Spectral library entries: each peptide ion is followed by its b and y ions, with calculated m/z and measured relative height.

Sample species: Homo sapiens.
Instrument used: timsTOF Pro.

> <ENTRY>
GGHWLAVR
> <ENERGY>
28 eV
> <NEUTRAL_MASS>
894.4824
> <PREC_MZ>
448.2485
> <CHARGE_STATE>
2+
551.2725;100% [b_5], 622.3096;86% [b_6], 644.3879;83% [y_5], 345.2245;71% [y_3], 252.1091;61% [b_3], 458.3085;59% [y_4]

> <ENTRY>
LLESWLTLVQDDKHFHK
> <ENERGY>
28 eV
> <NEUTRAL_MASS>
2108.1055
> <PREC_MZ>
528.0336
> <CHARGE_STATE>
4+
527.7569;100% [y_8 2+], 926.4479;80% [y_7], 633.8331;77% [y_10 2+], 1153.5748;76% [y_9], 284.1717;63% [y_2], 684.3569;57% [y_11 2+], 577.2911;50% [y_9 2+], 568.2991;45% [y_4], 696.3940;43% [y_5], 811.4210;8% [y_6]

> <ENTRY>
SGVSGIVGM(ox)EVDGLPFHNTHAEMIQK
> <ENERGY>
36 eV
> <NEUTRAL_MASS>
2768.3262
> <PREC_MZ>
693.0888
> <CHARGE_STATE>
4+
811.9090;100% [y_14 2+], 604.7957;71% [y_10 2+], 678.3299;65% [y_11 2+], 1204.5514;64% [b_13], 726.8563;62% [y_12 2+], 657.3566;57% [b_8], 856.4346;53% [y_7], 918.9567;53% [y_16 2+], 519.2960;51% [y_4], 869.4225;51% [y_15 2+]
1085.5065;50% [y_19 2+], 275.1714;49% [y_2], 501.2667;43% [b_6], 719.3756;38% [y_6], 648.3385;37% [y_5], 1061.5048;34% [b_21 2+], 600.3351;22% [b_7], 1452.7052;15% [y_12]

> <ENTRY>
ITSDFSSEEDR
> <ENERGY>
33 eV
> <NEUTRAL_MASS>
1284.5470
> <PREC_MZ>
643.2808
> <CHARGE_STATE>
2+
1172.4702;100% [y_10], 1071.4225;93% [y_9], 548.2311;70% [y_4], 869.3635;61% [y_7], 867.3730;57% [b_8], 635.2631;55% [y_5], 984.3905;48% [y_8], 722.2952;44% [y_6], 419.1885;40% [y_3]

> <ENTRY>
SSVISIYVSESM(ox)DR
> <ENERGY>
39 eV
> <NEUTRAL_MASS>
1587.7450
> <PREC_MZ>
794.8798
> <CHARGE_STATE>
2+
653.2559;100% [y_5], 750.4033;63% [b_7], 1315.6199;63% [y_11], 524.2133;59% [y_4], 387.2238;49% [b_4], 740.2880;49% [y_6], 849.4716;49% [b_8], 1115.5038;47% [y_9], 1202.5358;40% [y_10], 274.1397;37% [b_3]
1002.4197;33% [y_8], 839.3564;31% [y_7], 587.3399;15% [b_6]

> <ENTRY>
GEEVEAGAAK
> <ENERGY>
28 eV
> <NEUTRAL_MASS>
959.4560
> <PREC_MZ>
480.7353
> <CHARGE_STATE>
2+
645.3566;100% [y_7], 346.2085;68% [y_4], 546.2882;65% [y_6], 774.3992;59% [y_8], 316.1139;57% [b_3], 417.2456;33% [y_5]

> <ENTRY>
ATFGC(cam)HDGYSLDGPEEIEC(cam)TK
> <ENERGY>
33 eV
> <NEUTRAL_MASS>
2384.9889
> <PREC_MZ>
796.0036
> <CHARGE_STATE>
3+
589.2557;100% [y_10 2+], 548.7113;96% [b_10 2+], 650.3178;92% [y_5], 1381.5477;88% [b_13], 779.3604;83% [y_6], 537.2126;77% [b_5], 503.2315;76% [y_8 2+], 1062.4772;76% [y_9], 804.3252;71% [b_15 2+], 908.4030;67% [y_7]
691.2775;65% [b_13 2+], 531.7422;62% [y_9 2+], 868.8465;62% [b_16 2+], 1005.4557;62% [y_8], 537.2337;59% [y_4], 662.7668;57% [b_12 2+], 1324.5262;55% [b_12], 1107.4594;55% [y_19 2+], 989.9098;53% [b_18 2+], 325.6625;47% [y_5 2+]
408.1911;47% [y_3], 689.3138;47% [y_12 2+], 1096.4153;38% [b_10], 1177.5042;35% [y_10], 1033.9252;33% [y_18 2+], 789.2985;29% [b_7], 1209.4994;26% [b_11], 1290.5883;12% [y_11], 505.1953;5% [b_9 2+], 1009.3832;5% [b_9]

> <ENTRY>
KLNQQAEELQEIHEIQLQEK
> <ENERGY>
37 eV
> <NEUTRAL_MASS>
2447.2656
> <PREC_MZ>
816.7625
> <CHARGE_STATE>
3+
902.4654;100% [b_15 2+], 966.4947;100% [b_16 2+], 1424.7380;96% [b_12], 758.4407;90% [y_6], 512.7747;89% [y_8 2+], 645.3566;88% [y_5], 633.8381;78% [y_10 2+], 941.4687;77% [b_8], 818.9307;73% [y_13 2+], 612.3464;61% [b_5]
1054.5527;55% [b_9], 887.4833;49% [y_7], 1182.6113;40% [b_10], 656.3306;35% [b_11 2+]

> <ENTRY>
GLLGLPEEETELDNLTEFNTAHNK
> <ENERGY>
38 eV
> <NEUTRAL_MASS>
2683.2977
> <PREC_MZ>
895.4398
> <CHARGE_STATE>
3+
1201.0613;100% [y_21 2+], 284.1969;84% [b_3], 469.2518;83% [y_4], 341.2183;81% [b_4], 1116.0085;74% [y_19 2+], 1061.5011;64% [y_9], 454.3024;47% [b_5], 831.4108;44% [y_7]

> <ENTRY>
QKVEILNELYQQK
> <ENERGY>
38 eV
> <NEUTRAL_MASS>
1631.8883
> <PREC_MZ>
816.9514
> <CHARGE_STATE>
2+
1035.5470;100% [y_8], 679.3774;92% [y_5], 954.5255;90% [b_8], 275.1714;77% [y_2], 1277.6736;76% [y_10], 356.2292;69% [b_3], 403.2299;65% [y_3], 808.4199;56% [y_6], 922.4629;53% [y_7], 566.2933;51% [y_4]
1148.6310;48% [y_9], 598.3559;44% [b_5], 1376.7421;43% [y_11], 1230.6729;37% [b_10], 1067.6095;10% [b_9]

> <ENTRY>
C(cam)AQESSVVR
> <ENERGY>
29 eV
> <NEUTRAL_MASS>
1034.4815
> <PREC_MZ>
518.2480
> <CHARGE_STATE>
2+
547.3198;100% [y_5], 804.4210;86% [y_7], 460.2878;69% [y_4], 676.3624;68% [y_6], 360.1336;67% [b_3], 875.4581;25% [y_8]

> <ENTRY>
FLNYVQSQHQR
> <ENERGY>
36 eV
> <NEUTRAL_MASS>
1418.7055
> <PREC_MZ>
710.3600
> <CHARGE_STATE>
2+
637.3344;100% [b_5], 980.4836;76% [b_8], 568.2950;69% [y_4], 655.3270;67% [y_5], 375.2027;61% [b_3], 783.3856;56% [y_6], 882.4540;56% [y_7], 1245.6011;55% [b_10], 1045.5173;54% [y_8], 1159.5603;53% [y_9]
538.2660;44% [b_4], 765.3930;35% [b_6], 303.1775;20% [y_2]

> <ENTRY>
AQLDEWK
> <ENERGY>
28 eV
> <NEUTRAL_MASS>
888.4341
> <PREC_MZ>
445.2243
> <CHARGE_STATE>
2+
333.1921;100% [y_2], 690.3457;90% [y_5], 462.2347;78% [y_3], 577.2617;71% [y_4], 818.4043;51% [y_6]